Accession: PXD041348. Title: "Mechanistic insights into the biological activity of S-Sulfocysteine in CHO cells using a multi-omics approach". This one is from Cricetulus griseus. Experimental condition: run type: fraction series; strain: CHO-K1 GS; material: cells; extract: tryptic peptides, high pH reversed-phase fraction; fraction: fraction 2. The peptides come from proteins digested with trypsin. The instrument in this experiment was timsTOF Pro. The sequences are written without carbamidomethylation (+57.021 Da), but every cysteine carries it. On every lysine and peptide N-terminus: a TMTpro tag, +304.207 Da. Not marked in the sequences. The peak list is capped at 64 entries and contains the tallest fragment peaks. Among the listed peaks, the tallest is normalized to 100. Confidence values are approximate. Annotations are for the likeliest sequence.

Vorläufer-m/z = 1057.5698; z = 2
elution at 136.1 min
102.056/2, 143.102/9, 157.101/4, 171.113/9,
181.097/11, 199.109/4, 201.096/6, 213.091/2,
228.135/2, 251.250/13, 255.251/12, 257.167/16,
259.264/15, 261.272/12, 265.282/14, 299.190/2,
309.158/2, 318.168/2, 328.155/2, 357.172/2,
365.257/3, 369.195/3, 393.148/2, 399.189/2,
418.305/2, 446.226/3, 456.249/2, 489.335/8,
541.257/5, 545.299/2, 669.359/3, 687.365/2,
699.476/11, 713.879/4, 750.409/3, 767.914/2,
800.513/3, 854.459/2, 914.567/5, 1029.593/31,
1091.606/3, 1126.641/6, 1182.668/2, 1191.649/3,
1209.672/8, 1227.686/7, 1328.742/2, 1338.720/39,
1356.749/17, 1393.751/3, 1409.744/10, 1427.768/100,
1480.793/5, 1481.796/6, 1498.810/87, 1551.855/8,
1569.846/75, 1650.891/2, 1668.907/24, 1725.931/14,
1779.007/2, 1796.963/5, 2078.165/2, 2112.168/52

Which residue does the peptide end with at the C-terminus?
Alanine, A.

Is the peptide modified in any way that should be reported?
No, there is none to report.

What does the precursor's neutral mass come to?
2113.125 Da, where the mass equals 2 times (m/z − 1.00728).

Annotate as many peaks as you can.
318.168 is y(3) +VEA; 446.226 is y(5) +GA; 545.299 is y(6) +V; 687.365 is y(8) +AA; 418.305 is b(1) +L; 489.335 is b(2) +A; 699.476 is b(4) +PI; 800.513 is b(5) +T; 914.567 is b(6) +N; 1029.593 is b(7) +D; 1126.641 is b(8) +P; 1227.686 is b(9) +T; 1356.749 is b(10) +E; 1427.768 is b(11) +A; 1498.810 is b(12) +A; 1569.846 is b(13) +A; 1668.907 is b(14) +V; 1725.931 is b(15) +G; 1796.963 is b(16) +A; 669.359 is y(8)-18; 1209.672 is b(9)-18; 1338.720 is b(10)-18; 1409.744 is b(11)-18; 1480.793 is b(12)-18; 1481.796 is b(12)-17; 1551.855 is b(13)-18; 1650.891 is b(14)-18; 1328.742 is a(10); 171.113 is int(AV); 181.097 is int(PT-18); 199.109 is int(PT); 228.135 is int(AVG); 399.189 is int(PTEA); 102.056 is E immonium

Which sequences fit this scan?
LAPITNDPTEAAAVGAVEA
ID confidence: 99%

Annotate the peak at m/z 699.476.
The ion b(4) accounts for m/z 699.476: the first 4 residues (LAPI), charge 1+.

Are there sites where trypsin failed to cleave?
The peptide contains none.

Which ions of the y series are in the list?
y3, y5, y6 and y8.

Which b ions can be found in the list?
b1, b2, b4, b5, b6, b7, b8, b9, b10, b11, b12, b13, b14, b15 and b16.